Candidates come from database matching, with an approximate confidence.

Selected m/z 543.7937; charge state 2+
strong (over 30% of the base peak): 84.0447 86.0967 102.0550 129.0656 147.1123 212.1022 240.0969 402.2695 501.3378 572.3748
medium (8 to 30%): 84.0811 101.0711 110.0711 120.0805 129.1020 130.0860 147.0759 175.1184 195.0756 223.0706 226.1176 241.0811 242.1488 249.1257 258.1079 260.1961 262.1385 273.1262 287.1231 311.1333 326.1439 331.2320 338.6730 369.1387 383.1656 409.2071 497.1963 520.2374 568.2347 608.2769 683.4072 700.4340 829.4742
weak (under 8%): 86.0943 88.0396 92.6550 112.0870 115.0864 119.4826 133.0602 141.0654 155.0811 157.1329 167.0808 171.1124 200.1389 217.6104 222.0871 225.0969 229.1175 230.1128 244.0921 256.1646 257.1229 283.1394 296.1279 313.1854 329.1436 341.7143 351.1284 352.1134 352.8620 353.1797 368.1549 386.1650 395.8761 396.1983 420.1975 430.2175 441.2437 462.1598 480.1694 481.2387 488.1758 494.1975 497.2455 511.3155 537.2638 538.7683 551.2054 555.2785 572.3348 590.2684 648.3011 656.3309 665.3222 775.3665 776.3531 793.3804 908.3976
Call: EQEQAVAALK (confidence 99%)
Calculated mass: 1085.5717 Da | Precursor mass error: +1.1 ppm | Explained intensity: 59% | Cleavages seen: 8 of 9 | Organism: Sparus aurata | Neutral mass: 1085.573 Da | Order not shown by the fragments: E1-Q2
Assignments: [(84.0447, "immonium E-H2O"), (84.0811, "immonium K-NH3"), (86.0967, "immonium L/I"), (101.0711, "immonium Q"), (102.0550, "a1"), (129.1020, "y1-H2O"), (130.0860, "y1-NH3"), (147.1123, "y1"), (171.1124, "AV internal"), (230.1128, "a2"), (240.0969, "b2-H2O"), (241.0811, "b2-NH3"), (242.1488, "AVA internal"), (256.1646, "AAL internal"), (258.1079, "b2"), (260.1961, "y2"), (311.1333, "EQA-H2O internal"), (313.1854, "AVAA internal"), (329.1436, "EQA internal"), (331.2320, "y3"), (368.1549, "QEQ-H2O internal"), (369.1387, "b3-H2O"), (386.1650, "QEQ internal"), (402.2695, "y4"), (497.1963, "b4-H2O"), (501.3378, "y5"), (568.2347, "b5-H2O"), (572.3748, "y6"), (683.4072, "y7-NH3"), (700.4340, "y7"), (829.4742, "y8")]
Looks chimeric with: TSHGPQIDQQQFDK [z=3] - y2 262.1385, b3 326.1439, b4 383.1656, y3 409.2071, y4 537.2638, b6 608.2769, y5 665.3222, y6 793.3804

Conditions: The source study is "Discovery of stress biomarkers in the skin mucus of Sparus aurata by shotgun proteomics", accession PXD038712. Sample species: Sparus aurata. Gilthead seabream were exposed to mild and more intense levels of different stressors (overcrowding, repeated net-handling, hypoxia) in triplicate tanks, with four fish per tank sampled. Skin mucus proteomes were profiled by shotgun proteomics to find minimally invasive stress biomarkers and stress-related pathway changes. Conditions of this sample: material: skin mucus; treatment: hypoxia. Digest: trypsin. The data come from Q Exactive.